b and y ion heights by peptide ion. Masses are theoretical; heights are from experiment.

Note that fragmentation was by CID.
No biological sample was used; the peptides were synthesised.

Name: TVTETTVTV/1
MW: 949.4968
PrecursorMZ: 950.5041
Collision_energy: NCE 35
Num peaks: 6
431.214 6 b4
532.261 14 b5
633.309 17 b6
732.377 100 b7
750.388 8 y7
833.425 33 b8

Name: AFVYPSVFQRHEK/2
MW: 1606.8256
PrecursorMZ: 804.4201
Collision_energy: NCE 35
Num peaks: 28
276.155 2 y2
318.181 22 b3
413.214 5 y3
472.259 1 y7^2
481.245 5 b4
515.775 3 y8^2
564.301 55 y9^2
569.315 8 y4
578.297 3 b5
598.317 1 b10^2
645.833 59 y10^2
665.329 1 b6
666.846 5 b11^2
695.367 21 y11^2
697.374 8 y5
731.367 35 b12^2
764.398 11 b7
768.902 9 y12^2
844.442 23 y6
943.511 4 y7
1030.543 9 y8
1039.525 3 b9
1127.596 100 y9
1195.626 5 b10
1290.659 11 y10
1332.685 6 b11
1389.727 1 y11
1461.727 2 b12

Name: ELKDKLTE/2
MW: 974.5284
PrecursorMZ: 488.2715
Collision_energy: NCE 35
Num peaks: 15
148.060 9 y1
243.134 15 b2
243.632 6 b4^2
245.647 2 y4^2
249.108 27 y2
362.192 4 y3
367.208 22 y6^2
371.229 6 b3
414.745 12 b7^2
423.750 100 y7^2
605.314 16 y5
614.351 2 b5
727.435 10 b6
733.409 22 y6
828.483 3 b7

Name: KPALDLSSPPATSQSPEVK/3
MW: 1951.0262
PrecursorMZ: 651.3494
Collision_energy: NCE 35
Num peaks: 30
246.181 3 y2
438.227 4 y8^2
455.256 3 b9^2
472.277 12 y4
473.746 3 y9^2
503.782 2 b10^2
522.272 4 y10^2
525.303 1 b5
539.301 5 b11^2
559.309 15 y5
570.798 100 y11^2
589.824 12 b12^2
614.314 9 y12^2
633.340 21 b13^2
638.387 3 b6
687.367 11 y6
697.370 15 b14^2
725.419 7 b7
740.886 14 b15^2
774.399 13 y7
789.412 1 b16^2
812.451 58 b8
853.933 6 b17^2
875.447 11 y8
903.468 17 b18^2
909.504 1 b9
946.484 4 y9
1043.537 11 y10
1077.594 4 b11
1140.589 1 y11

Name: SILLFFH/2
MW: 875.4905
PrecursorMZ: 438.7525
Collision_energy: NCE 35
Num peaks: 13
156.077 5 y1
201.123 39 b2
282.152 2 y4^2
303.145 11 y2
314.207 10 b3
338.694 11 y5^2
395.237 13 y6^2
427.292 27 b4
450.214 42 y3
563.298 48 y4
574.360 3 b5
676.382 100 y5
721.428 2 b6